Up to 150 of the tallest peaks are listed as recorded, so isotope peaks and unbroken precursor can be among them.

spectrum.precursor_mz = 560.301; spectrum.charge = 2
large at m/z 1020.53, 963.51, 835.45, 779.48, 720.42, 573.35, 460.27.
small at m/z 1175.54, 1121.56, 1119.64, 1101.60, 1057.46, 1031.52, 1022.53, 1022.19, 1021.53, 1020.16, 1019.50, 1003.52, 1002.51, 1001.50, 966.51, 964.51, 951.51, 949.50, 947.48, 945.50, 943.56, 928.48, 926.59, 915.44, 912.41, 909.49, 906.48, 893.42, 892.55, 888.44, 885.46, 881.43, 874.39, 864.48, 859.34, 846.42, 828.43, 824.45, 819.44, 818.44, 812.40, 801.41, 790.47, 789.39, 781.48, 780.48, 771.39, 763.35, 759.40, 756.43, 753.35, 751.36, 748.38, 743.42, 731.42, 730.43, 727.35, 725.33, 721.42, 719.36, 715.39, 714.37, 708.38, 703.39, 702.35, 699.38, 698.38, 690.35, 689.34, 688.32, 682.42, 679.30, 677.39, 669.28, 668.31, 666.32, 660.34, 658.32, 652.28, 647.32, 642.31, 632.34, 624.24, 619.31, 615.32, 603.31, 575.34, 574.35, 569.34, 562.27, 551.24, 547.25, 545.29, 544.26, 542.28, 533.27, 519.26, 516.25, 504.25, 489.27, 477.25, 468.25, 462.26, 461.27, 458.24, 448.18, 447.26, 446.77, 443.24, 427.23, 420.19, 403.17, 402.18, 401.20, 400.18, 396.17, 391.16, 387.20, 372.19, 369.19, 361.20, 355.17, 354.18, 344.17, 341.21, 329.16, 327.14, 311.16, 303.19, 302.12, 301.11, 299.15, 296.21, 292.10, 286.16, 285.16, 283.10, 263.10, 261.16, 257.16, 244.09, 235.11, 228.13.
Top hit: VGGADFLVWR
Conf.: 99%
Modified residues: none
Chemical formula: C53H78N14O13
Calculated mass: 1118.5873 Da
Explained intensity: 71%
Backbone bonds with an ion: 8 of 9
From protein: Inner nuclear membrane protein Man1 (Lemd3, Q9WU40)
Protein positions: 747-756
Annotation: 361.20 is y2; 460.27 is y3; 573.35 is y4; 720.42 is y5; 835.45 is y6; 906.48 is y7; 963.51 is y8; 1020.53 is y9; 285.16 is b4; 400.18 is b5; 547.25 is b6; 660.34 is b7; 759.40 is b8; 344.17 is y2-NH3; 443.24 is y3-NH3; 703.39 is y5-NH3; 1003.52 is y9-NH3; 642.31 is b7-H2O; 257.16 is a4; 519.26 is a6; 632.34 is a7; 244.09 is int. GAD; 261.16 is int. FL; 263.10 is int. DF; 301.11 is int. GGAD; 391.16 is int. GADF; 461.27 is y3 M+1; 574.35 is y4 M+1; 721.42 is y5 M+1; 964.51 is y8 M+1; 1021.53 is y9 M+1; 1022.53 is y9 M+2

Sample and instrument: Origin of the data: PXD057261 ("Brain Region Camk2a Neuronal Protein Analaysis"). The specimen is from Mus musculus. Brain tissue sonicated in urea/SDS lysis buffer, lipid and nucleic acid removal, pre-clearing, enrichment of azide-labelled proteins on DBCO agarose beads, digestion, desalting; nanoElute C18 25 cm, 32 min gradient, timsTOF Pro DDA-PASEF. Recorded for this sample: extract: BONCAT-labelled protein enrichment (DBCO beads). Protein cleavage by trypsin. The measurements were made on timsTOF Pro.